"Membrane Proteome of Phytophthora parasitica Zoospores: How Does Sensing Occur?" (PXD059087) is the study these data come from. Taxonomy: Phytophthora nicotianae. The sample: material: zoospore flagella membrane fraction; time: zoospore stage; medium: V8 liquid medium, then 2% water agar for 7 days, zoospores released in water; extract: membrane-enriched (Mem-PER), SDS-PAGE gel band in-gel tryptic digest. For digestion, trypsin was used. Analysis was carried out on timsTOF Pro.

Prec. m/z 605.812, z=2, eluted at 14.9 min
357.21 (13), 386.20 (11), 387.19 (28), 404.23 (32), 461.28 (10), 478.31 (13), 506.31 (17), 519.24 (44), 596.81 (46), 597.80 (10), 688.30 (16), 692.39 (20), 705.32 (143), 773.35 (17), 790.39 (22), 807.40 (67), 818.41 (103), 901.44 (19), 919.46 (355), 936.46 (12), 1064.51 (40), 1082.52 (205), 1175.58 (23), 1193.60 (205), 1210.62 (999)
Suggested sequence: KYTLWDQEK
ID confidence: high, 99%
PTMs: none
Formula: C56H83N13O17
Theoretical neutral mass: 1209.6030 Da
Share of listed intensity explained: 86%
Backbone bonds with an ion: 7 of 8
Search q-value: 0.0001
Order not fixed by the main ion series: Q7-E8
What each peak is: 1210.62 (precursor); 919.46 (y7); 1082.52 (y8); 705.32 (y5); 818.41 (y6); 807.40 (b6); 596.81 (precursor-H2O++); 519.24 (y4); 1064.51 (b8); 387.19 (y3-NH3); 790.39 (b6-NH3); 692.39 (b5); 901.44 (y7-H2O); 688.30 (y5-NH3); 386.20 (y3-H2O)